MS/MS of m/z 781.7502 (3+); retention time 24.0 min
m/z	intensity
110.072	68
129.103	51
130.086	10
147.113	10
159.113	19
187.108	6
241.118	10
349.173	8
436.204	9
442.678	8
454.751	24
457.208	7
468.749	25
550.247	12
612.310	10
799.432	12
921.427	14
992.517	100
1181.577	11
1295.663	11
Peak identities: 110.072 [imm H], 129.103 [y(1)-H2O], 468.749 [b(9)++], 159.113 [internal-SV-CO], 921.427 [y(9)], 799.432 [b(8)], 550.247 [y(5)], 1181.577 [y(11)], 130.086 [y(1)-NH3], 147.113 [y(1)], 436.204 [y(4)], 349.173 [y(3)], 187.108 [internal-SV]
First choice: KSVLAADNHLIFIGSNINSSDK (prob. 90%)
Modified residues: none | Calculated mass: 2342.2230 Da | Precursor error: +2.5 ppm | Backbone bonds with an ion: 8 of 21 | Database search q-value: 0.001 | Order not shown by the fragments: K1-N8, F12-I13, G14-I17, S20-D21

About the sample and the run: The proteins had been digested by trypsin. These spectra were measured on Q Exactive.